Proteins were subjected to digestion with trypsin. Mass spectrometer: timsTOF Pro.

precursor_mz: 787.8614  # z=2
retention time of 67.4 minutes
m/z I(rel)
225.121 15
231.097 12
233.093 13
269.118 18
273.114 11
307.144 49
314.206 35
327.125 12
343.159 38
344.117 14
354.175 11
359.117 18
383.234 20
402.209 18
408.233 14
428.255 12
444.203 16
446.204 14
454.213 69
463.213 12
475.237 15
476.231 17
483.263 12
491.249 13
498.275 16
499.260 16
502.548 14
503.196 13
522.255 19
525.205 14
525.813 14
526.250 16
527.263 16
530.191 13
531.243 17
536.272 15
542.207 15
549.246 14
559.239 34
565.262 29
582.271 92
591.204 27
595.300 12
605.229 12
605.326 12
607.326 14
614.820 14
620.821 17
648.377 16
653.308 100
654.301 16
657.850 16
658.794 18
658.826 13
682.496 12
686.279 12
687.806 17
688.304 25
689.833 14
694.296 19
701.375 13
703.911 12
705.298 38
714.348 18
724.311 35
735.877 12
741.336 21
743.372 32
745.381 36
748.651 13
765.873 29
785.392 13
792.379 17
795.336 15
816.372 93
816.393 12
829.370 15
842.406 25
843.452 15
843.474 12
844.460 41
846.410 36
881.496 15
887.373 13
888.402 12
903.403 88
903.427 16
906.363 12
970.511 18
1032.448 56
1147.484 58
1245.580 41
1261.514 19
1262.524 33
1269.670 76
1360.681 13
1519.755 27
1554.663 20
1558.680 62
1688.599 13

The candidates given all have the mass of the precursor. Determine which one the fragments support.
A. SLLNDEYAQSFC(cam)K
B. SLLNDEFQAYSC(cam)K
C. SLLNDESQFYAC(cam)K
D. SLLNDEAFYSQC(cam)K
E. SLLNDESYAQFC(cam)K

The answer is E. How many b and y ions does each candidate match? 9 for A, 8 for B, 10 for C, 8 for D and 12 for E.

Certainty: 0.99
Assigned peaks: {"y2+": 307.144, "y3+": 454.213, "y4+": 582.271, "y5+": 653.308, "y6+": 816.372, "y7+": 903.403, "y8+": 1032.448, "y9+": 1147.484, "y10+": 1261.514, "y11++": 687.806, "b3+": 314.206, "b4+": 428.255, "b5-NH3+": 526.250, "b7-H2O+": 741.336, "NDE internal": 359.117, "y11++ 13C": 688.304}